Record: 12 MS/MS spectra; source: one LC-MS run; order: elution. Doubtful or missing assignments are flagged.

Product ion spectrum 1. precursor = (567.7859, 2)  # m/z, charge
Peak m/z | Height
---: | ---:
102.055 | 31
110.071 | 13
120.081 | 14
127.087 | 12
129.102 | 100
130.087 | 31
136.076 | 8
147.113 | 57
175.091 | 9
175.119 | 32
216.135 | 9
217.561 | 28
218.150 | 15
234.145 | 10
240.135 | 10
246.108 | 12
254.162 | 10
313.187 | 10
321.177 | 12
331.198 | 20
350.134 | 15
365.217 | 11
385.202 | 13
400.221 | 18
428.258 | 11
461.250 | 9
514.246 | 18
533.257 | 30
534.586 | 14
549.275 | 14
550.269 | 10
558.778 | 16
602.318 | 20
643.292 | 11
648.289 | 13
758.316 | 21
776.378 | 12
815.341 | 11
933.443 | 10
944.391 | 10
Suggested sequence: SGTLKDPDSSK (prob. 0.99)
Modified residues: none; Mass error: +0.7 ppm; Explained intensity: 44%; Order not shown by the fragments: S1-T3, P7-D8
Explained peaks:
129.10,y1-H2O
130.09,y1-NH3
147.11,y1
216.14,y2-H2O
234.15,y2
246.11,b3
321.18,y3
533.26,y5
558.78,parent-H2O^2+
602.32,b6
648.29,y6
776.38,y7

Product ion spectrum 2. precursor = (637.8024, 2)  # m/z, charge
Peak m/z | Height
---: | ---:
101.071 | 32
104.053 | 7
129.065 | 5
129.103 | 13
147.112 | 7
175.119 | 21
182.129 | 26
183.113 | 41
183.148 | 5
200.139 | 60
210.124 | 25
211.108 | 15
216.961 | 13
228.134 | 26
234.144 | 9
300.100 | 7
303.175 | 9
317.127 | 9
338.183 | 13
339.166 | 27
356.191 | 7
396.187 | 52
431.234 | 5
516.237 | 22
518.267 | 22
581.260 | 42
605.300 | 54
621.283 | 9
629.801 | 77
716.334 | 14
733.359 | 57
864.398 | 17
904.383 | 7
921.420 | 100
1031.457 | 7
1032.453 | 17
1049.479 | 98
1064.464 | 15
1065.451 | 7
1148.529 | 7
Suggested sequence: LPGGNN[Deamidated]SNNTASK (prob. 0.20); alternatively LPGGN[Deamidated]NSNNTASK (prob. 0.20); alternatively LPGGNNSNN[Deamidated]TASK (prob. 0.20); alternatively LPGGNNSN[Deamidated]NTASK (prob. 0.15); alternatively something unlisted (prob. 0.25)
Localization is not certain.
Explained peaks for the leading candidate:
129.10,y1-H2O
147.11,y1
183.15,a2
234.14,y2
581.26,y12^2+
1064.46,y11

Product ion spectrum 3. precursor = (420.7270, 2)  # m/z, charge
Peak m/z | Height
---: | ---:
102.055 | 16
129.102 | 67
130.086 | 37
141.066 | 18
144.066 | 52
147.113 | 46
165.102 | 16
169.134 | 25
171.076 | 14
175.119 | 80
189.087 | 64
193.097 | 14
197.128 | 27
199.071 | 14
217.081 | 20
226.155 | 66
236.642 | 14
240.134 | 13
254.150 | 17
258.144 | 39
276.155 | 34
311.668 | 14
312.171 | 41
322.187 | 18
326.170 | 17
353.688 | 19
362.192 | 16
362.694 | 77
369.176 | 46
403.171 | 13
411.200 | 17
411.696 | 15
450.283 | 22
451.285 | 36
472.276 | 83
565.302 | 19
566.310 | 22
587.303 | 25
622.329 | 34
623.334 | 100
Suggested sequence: GT[Dehydrated]LDPVEK (prob. 0.85); alternatively something unlisted (prob. 0.15)
Modified residues: dehydration on T2; Mass error: +0.7 ppm; Explained intensity: 41%; Order not shown by the fragments: G1-T2, P5-V6
Explained peaks:
102.06,immonium E
129.10,y1-H2O
130.09,y1-NH3
141.07,b2
147.11,y1
226.16,a3
236.64,y4^2+
254.15,b3
258.14,y2-H2O
276.16,y2
326.17,int. LDP
369.18,b4
472.28,y4
565.30,b6
587.30,y5

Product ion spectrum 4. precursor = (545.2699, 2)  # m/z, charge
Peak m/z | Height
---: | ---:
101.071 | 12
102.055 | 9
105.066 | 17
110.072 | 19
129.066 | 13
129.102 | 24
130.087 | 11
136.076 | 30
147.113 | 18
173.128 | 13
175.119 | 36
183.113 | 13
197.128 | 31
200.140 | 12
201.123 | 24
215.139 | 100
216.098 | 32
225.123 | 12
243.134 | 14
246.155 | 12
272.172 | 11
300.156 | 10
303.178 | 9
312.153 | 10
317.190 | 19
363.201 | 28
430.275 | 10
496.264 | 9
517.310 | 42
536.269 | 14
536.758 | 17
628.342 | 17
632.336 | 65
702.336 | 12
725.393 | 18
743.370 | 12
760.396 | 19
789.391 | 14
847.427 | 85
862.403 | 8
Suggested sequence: QVSHQEFSK (prob. 0.55); alternatively something unlisted (prob. 0.45)
Explained peaks:
101.07,a1
102.06,immonium E
110.07,immonium H
129.10,y1-H2O
130.09,y1-NH3
147.11,y1
200.14,a2
363.20,y3-H2O
536.27,parent-H2O^2+
536.76,parent-NH3^2+
862.40,y7

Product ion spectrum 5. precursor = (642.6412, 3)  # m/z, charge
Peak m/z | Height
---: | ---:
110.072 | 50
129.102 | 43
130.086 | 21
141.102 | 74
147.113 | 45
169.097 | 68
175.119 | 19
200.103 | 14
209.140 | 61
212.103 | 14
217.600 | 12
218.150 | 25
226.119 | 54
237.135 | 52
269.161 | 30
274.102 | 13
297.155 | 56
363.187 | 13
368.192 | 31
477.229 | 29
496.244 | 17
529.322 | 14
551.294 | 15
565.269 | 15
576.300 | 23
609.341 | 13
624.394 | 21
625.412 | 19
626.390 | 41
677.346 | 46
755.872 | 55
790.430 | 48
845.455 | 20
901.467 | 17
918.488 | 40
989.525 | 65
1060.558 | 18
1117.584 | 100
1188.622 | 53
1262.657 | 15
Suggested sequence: TDGAAPNVAPSDVGGGGGRN[Deamidated]R (prob. 0.50); alternatively something unlisted (prob. 0.50)
Explained peaks:
175.12,y1
274.10,b3
565.27,y12^2+
755.87,y16^2+

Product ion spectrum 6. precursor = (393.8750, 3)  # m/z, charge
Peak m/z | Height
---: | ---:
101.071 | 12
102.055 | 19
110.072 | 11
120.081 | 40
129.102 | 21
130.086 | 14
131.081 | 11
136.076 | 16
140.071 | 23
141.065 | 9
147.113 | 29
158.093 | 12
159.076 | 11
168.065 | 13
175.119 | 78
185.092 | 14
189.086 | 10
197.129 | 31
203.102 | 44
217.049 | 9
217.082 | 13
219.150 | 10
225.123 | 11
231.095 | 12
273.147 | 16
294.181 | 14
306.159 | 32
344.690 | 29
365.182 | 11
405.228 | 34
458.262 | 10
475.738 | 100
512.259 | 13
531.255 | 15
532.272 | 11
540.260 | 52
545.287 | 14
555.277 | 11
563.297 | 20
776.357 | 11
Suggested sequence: QIT[Dehydrated]TELAEHR (prob. 0.15); alternatively QITT[Dehydrated]ELAEHR (prob. 0.15); alternatively QITTE[Dehydrated]LAEHR (prob. 0.10); alternatively something unlisted (prob. 0.60)
Localization is not certain.
Explained peaks for the leading candidate:
101.07,a1
102.06,immonium E
110.07,immonium H
158.09,y1-NH3
175.12,y1
225.12,b2-NH3
512.26,y4
555.28,b5

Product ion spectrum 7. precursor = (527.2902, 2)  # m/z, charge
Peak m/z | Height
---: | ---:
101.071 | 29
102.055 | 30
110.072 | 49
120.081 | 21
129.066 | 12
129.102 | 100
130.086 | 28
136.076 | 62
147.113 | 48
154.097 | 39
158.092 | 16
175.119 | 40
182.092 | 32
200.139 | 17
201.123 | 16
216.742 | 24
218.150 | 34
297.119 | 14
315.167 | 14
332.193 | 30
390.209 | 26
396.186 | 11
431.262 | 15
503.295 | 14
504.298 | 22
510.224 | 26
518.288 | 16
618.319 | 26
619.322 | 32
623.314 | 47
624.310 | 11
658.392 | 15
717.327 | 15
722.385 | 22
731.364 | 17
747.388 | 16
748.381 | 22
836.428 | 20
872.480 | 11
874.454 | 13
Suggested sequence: QAD[Dehydrated]VNLVNAK (prob. 0.40); alternatively something unlisted (prob. 0.60)
Explained peaks:
101.07,a1
129.10,y1-H2O
130.09,y1-NH3
147.11,y1
182.09,b2-H2O
200.14,y2-H2O
201.12,y2-NH3
218.15,y2
297.12,b3
315.17,y3-NH3
332.19,y3
396.19,b4
431.26,y4
510.22,b5
518.29,parent-H2O^2+
623.31,b6
658.39,y6
722.39,b7
836.43,b8

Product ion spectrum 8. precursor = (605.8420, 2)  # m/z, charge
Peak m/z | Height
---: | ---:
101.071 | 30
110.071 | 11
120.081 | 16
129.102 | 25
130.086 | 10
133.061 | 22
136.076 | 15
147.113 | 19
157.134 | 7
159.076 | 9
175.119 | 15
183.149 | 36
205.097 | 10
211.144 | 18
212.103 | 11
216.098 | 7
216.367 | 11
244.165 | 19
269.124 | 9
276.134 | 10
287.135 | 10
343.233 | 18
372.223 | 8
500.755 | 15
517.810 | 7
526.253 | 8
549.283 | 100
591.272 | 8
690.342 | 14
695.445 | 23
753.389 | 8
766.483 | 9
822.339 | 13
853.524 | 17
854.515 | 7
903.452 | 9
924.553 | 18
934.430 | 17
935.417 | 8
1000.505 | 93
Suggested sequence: ASQASAPILGAPK (prob. 0.99)
Modified residues: none; Mass error: -1.9 ppm; Explained intensity: 26%; Order not shown by the fragments: A1-S2, A4-S5, P7-L9, G10-A11
Explained peaks:
101.07,immonium Q
129.10,y1-H2O
130.09,y1-NH3
147.11,y1
159.08,b2
244.17,y2
269.12,b3-H2O
287.14,b3
372.22,y4
695.45,y7
766.48,y8
924.55,y10

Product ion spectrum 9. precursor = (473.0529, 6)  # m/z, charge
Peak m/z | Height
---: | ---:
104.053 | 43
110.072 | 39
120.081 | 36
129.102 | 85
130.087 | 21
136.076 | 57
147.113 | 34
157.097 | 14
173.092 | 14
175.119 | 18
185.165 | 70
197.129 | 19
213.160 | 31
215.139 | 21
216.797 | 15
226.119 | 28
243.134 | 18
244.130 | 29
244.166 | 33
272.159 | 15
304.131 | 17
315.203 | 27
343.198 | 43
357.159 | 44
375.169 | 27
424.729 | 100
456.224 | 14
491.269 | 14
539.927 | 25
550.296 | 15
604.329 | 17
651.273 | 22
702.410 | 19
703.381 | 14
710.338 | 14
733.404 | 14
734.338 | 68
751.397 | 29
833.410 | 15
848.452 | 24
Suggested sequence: no confident match

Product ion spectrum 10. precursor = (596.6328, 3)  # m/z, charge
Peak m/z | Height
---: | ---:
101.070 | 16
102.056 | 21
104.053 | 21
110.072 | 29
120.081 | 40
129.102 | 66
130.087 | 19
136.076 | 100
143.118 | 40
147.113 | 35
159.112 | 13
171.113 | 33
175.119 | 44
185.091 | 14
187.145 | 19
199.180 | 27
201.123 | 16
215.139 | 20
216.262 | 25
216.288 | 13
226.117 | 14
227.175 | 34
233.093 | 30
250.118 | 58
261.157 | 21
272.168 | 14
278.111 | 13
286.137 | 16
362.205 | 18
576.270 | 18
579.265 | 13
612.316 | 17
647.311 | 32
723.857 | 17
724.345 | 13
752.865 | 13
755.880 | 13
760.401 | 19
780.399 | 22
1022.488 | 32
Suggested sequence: NYTSVYDKNN[Deamidated]LLTNK (prob. 0.40); alternatively NYTSVYDKN[Deamidated]NLLTNK (prob. 0.35); alternatively something unlisted (prob. 0.25)
Localization is not certain.
Explained peaks for the leading candidate:
129.10,y1-H2O
130.09,y1-NH3
136.08,immonium Y
147.11,y1
250.12,a2
261.16,y2
278.11,b2
362.21,y3
612.32,y10^2+
755.88,y13^2+

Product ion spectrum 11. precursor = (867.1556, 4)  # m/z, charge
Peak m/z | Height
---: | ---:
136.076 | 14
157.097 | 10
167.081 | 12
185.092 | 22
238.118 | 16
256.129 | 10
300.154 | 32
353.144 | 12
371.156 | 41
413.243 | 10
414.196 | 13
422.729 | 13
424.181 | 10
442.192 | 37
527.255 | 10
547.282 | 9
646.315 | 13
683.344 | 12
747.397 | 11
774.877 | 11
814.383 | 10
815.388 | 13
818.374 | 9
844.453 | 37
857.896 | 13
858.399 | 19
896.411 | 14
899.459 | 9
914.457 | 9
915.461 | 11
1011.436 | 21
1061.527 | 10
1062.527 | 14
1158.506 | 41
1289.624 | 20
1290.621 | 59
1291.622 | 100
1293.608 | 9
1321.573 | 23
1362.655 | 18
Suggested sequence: QTLN[Deamidated]STWQGTDLMHNHVLADDDQPSLDSLGR (prob. 0.25); alternatively QTLNSTWQGTDLMHN[Deamidated]HVLADDDQPSLDSLGR (prob. 0.20); alternatively Q[Deamidated]TLNSTWQGTDLMHNHVLADDDQPSLDSLGR (prob. 0.05); alternatively QTLNSTWQGTDLMHNHVLADDDQ[Deamidated]PSLDSLGR (prob. 0.05); alternatively something unlisted (prob. 0.45)
Explained peaks for the leading candidate:
422.73,y8^2+
547.28,y5
747.40,y7
844.45,y8

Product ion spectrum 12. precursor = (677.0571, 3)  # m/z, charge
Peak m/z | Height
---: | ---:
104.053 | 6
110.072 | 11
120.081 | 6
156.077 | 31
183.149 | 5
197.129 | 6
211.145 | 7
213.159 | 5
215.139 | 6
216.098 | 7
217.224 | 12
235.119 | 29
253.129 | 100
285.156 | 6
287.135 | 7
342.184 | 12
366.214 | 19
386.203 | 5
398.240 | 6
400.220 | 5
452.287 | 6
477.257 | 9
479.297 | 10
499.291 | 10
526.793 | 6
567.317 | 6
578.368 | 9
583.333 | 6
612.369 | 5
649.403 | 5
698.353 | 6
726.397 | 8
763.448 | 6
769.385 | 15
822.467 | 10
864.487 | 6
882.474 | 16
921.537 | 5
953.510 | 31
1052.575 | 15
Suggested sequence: MPIIQDALAVLTNAVIIPH (prob. 0.99)
Modified residues: none; Mass error: +2.6 ppm; Explained intensity: 84%; Order not shown by the fragments: M1-I3, I4-D6
Explained peaks:
104.05,immonium M
110.07,immonium H
156.08,y1
183.15,int. PI-CO
197.13,int. LT-H2O
211.15,int. PI
213.16,int. VL
215.14,int. LT
216.10,int. TN
235.12,y2-H2O
253.13,y2
285.16,int. NAV
287.14,int. TNA
342.18,b3
366.21,y3
386.20,int. TNAV
398.24,int. NAVI
400.22,int. LTNA
452.29,int. PIIQ
479.30,y4
567.32,int. PIIQD
578.37,y5
649.40,y6
698.35,b6
763.45,y7
769.39,b7
864.49,y8
882.47,b8
953.51,b9
1052.58,b10

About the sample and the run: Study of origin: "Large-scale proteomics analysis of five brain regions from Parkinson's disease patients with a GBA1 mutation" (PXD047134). The specimen is from Homo sapiens. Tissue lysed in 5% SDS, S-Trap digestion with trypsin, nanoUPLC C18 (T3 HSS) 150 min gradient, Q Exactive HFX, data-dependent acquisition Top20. Conditions of this sample: material: brain tissue; clinical group: idiopathic Parkinson's disease. The proteins underwent trypsin digestion. The peptide ions were fragmented by HCD.